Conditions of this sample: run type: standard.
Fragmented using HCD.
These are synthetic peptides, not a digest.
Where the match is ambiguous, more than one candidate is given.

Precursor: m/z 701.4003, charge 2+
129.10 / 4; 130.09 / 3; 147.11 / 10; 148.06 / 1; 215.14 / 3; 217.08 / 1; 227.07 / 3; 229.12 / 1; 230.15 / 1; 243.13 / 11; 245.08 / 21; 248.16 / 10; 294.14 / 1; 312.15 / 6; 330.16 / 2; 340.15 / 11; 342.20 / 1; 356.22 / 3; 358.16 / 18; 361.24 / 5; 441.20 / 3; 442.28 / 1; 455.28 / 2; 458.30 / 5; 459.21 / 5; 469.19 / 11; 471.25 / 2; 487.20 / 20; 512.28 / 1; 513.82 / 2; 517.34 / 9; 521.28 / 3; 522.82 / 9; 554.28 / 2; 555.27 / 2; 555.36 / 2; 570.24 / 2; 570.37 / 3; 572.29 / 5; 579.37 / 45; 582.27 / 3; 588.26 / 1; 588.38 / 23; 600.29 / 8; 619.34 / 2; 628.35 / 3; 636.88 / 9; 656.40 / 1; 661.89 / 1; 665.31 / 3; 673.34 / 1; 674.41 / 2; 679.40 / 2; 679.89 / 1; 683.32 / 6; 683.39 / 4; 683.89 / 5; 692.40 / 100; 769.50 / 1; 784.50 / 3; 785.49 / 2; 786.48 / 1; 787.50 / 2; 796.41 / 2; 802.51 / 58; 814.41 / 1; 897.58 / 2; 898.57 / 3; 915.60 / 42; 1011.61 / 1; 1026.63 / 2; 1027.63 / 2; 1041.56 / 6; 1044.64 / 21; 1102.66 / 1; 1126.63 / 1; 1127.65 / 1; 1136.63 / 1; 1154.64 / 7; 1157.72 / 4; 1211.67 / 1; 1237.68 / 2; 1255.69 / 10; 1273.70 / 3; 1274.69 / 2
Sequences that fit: {"EDLELTLARLTK": 0.99}
PTMs: none
Chemical formula: C61H108N16O21
Mass error: -1.0 ppm
Observed mass: 1400.786 Da
Assignments: 129.10 is y1-H2O, 130.09 is y1-NH3, 147.11 is y1, 215.14 is internal-LT, 217.08 is a2, 227.07 is b2-H2O, 229.12 is internal-DL, 230.15 is y2-H2O, 243.13 is internal-LE, 245.08 is b2, 248.16 is y2, 330.16 is a3, 340.15 is b3-H2O, 356.22 is internal-LEL, 358.16 is b3, 361.24 is y3, 442.28 is internal-TLAR, 458.30 is y8^2, 459.21 is a4, 469.19 is b4-H2O, 471.25 is internal-DLEL, 487.20 is b4, 512.28 is b9-H2O^2, 513.82 is y9-H2O^2, 517.34 is y4, 521.28 is b9^2, 522.82 is y9^2, 570.37 is y5-H2O, 572.29 is a5, 579.37 is y10^2, 582.27 is b5-H2O, 588.38 is y5, 600.29 is b5, 619.34 is b11-H2O^2, 628.35 is b11^2, 636.88 is y11^2, 683.32 is b6-H2O, 692.40 is p-H2O^2, 784.50 is y7-H2O, 785.49 is y7-NH3, 796.41 is b7-H2O, 802.51 is y7, 814.41 is b7, 897.58 is y8-H2O, 898.57 is y8-NH3, 915.60 is y8, 1026.63 is y9-H2O, 1027.63 is y9-H2O iso1, 1041.56 is b9, 1044.64 is y9, 1136.63 is b10-H2O, 1154.64 is b10, 1157.72 is y10, 1237.68 is b11-H2O, 1255.69 is b11